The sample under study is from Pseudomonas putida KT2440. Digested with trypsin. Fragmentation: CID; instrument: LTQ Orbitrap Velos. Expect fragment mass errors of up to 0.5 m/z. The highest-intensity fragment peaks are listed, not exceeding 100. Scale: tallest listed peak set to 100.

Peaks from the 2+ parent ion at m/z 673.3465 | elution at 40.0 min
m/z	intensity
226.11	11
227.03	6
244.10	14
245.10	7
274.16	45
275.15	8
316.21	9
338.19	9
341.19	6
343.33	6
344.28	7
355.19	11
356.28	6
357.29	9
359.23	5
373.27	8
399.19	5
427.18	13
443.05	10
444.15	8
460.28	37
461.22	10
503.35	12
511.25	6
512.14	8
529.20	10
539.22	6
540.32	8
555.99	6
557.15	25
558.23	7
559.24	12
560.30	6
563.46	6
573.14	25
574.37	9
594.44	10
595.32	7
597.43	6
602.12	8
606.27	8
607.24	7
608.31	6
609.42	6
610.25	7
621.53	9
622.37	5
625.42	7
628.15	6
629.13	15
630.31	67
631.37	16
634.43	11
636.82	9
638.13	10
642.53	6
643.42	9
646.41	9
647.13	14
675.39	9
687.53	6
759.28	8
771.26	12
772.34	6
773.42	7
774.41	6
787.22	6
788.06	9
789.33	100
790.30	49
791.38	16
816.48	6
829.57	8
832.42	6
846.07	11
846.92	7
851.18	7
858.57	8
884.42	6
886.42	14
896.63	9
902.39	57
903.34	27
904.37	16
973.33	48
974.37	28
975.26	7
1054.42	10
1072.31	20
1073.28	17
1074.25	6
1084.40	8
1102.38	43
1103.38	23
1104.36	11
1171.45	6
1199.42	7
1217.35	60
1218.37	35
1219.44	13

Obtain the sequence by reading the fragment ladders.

Precursor: m/z 673.3465; charge: 2+; neutral mass: 1344.678 Da.

y ions, from the C-terminus, starting at water plus a proton (19.018):
y2 274.16: +255.14 = possibly R + V (order not shown)
y(n) 460.28: +186.12 = possibly W, or A + D, or E + G, or S + V (order not shown)
y(n) 573.14: +112.86 = L/I
y(n) 789.33: +216.19 = possibly C + L/I, or D + T, or E + S (order not shown)
y(n) 902.39: +113.06 = L/I
y(n) 973.33: +70.94 = A
y(n) 1102.38: +129.05 = E
y(n) 1217.35: +114.97 = D
Step from the last y ion to MH+: 128.34 = K/Q

Beginning at a proton (1.007), read the b ions from the N-terminus:
b2 244.10: +243.09 = possibly D + K/Q, or E + N, or G + W, or R + S (order not shown)
b3 373.27: +129.17 = E
b5 557.15: +183.88 = possibly A + L/I, or P + S (order not shown)
b7 773.42: +216.27 = possibly C + L/I, or D + T, or E + S (order not shown)
b8 886.42: +113.00 = L/I
b(n) 1072.31: +185.89 = possibly W, or A + D, or E + G, or S + V (order not shown)
b(n) 1171.45: +99.14 = V
What is left from the last b ion to MH+ less water: 156.23 = R

Together the steps give (K/Q)DEAL[216.27 Da]L[185.89 Da]VR, with each open stretch written as its mass. I and L are not distinguished.

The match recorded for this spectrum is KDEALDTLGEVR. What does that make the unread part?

216.27 = DT (calculated 216.075)
185.89 = GE (calculated 186.064)
Peptide mass: 1344.689 Da (calculated).

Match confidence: firm, 99%
Interpreted peaks:
y7	789.33
y11	1217.35
y8	902.39
y7 13C	790.30
y9	973.33
y2	274.16
y10	1102.38
y4	460.28
y11 13C	1218.37
y9 13C	974.37
y8 13C	903.34
y5	573.14
b5	557.15
y10 13C	1103.38
b10	1072.31
b10 13C	1073.28
b2	244.10
b8	886.42
b4-NH3	427.18
y7-H2O	771.26
b2-H2O	226.11
b10-H2O	1054.42
a5	529.20
y4 13C	461.22
b3	373.27
y10-H2O	1084.40
b5-NH3	540.32
y11-H2O	1199.42
b5 13C	558.23
b7	773.42
b5-H2O	539.22
b11	1171.45
y8-H2O	884.42